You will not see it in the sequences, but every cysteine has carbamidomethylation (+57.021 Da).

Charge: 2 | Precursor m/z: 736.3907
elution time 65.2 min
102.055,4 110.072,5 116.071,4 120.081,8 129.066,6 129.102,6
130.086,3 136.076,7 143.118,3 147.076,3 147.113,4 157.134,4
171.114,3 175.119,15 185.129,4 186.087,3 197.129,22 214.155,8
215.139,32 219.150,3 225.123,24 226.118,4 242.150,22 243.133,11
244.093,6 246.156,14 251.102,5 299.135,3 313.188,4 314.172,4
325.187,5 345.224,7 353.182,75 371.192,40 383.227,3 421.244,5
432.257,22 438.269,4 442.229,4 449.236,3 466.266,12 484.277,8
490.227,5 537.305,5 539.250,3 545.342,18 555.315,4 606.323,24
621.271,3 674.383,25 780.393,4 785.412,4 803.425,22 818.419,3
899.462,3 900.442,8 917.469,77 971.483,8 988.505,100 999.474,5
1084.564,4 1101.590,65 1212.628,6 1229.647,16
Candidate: ELQLANEELSVAR
How sure: 99%
Mods: none
Formula: C62H106N18O23
Precursor mass error: -0.7 ppm
Explained intensity: 84%
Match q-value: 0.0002
Observed mass: 1470.767 Da
Order not shown by the fragments: E1-L2
Peaks accounted for: 988.505 (y9), 917.469 (y8), 353.182 (b3-H2O), 1101.590 (y10), 371.192 (b3), 215.139 (a2), 674.383 (y6), 606.323 (y11-H2O++), 225.123 (b2-H2O), 432.257 (y4), 803.425 (y7), 242.150 (LQ internal), 545.342 (y5), 1229.647 (y11), 175.119 (y1), 246.156 (y2), 466.266 (b4-H2O), 243.133 (b2), 214.155 (LQ-CO internal), 484.277 (b4), 971.483 (y9-NH3), 900.442 (y8-NH3), 345.224 (y3), 244.093 (NE internal), 1212.628 (y11-NH3), 537.305 (b5-H2O), 185.129 (LA internal), 555.315 (b5), 313.188 (QLA internal), 102.055 (a1), 1084.564 (y10-NH3), 780.393 (b7-H2O), 157.134 (LA-CO internal), 785.412 (y7-H2O), 143.118 (VA-CO internal), 899.462 (y8-H2O), 171.114 (VA internal), 186.087 (AN internal)

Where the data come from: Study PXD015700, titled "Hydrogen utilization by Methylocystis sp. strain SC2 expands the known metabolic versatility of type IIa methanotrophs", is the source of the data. The sample originates from Methylocystis hydrogenophila. Sample conditions: strain: SC2; material: cells. enzyme=trypsin. Source instrument: Q Exactive.